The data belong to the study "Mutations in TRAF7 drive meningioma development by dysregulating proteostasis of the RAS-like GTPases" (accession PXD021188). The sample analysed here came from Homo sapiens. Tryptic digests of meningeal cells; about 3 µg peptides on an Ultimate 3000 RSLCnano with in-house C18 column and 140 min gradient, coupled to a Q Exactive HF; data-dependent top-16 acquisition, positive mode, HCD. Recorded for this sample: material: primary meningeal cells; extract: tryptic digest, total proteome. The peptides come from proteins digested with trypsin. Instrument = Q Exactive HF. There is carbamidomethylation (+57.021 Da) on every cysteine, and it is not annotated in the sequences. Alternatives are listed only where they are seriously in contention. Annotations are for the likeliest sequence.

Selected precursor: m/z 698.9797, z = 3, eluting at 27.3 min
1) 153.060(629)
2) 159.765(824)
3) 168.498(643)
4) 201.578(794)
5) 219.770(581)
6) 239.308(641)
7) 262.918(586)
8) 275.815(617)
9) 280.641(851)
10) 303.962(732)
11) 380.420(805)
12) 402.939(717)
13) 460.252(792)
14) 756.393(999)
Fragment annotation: 460.252: y4 | 756.393: b6
Putative IDs:
  HRHPLDHDCSGEGHPTSR (toss-up, 60%)